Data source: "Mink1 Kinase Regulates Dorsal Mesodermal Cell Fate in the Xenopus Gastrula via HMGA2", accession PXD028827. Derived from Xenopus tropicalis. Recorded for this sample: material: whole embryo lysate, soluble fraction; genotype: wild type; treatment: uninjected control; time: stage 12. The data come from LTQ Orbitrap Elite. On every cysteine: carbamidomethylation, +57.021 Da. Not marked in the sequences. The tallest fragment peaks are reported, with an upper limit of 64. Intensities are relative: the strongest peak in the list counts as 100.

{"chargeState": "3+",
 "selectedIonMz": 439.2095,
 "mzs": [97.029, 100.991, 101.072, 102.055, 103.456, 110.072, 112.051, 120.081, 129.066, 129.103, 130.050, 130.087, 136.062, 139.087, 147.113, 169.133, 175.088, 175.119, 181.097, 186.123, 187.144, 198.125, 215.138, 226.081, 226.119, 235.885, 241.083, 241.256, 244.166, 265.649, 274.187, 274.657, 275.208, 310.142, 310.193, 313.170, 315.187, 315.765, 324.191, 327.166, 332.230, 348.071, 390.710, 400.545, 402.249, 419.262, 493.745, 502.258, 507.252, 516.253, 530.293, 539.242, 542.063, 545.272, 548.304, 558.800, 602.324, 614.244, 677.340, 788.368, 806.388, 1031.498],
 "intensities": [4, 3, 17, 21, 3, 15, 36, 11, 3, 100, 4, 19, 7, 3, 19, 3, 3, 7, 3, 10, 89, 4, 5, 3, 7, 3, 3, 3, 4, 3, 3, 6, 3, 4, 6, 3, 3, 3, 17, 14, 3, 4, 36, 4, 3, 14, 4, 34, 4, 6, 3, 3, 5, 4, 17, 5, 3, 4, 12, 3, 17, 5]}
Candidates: {"TLS[Phospho]KEEESGKK": "99%"}
PTMs: phosphorylation on S3 | Molecular formula: C51H91N14O24P | Calculated mass: 1314.6068 Da | Precursor mass error: -0.1 ppm | Cleavages seen: 7 of 10 | Neutral mass: 1314.607 Da | Residues the ladder does not order: T1-L2, S3-K4
Identified fragments: y1 (147.113), y2 (275.208), y3 (332.230), y4 (419.262), y5 (548.304), y5²⁺ (274.657), y7 (806.388), b2 (215.138), y1-H2O (129.103), y1-NH3 (130.087), y5-H2O (530.293), y5-H2O²⁺ (265.649), y9-H3PO4²⁺ (502.258), y10-H3PO4²⁺ (558.800), a2 (187.144), imm(E) (102.055)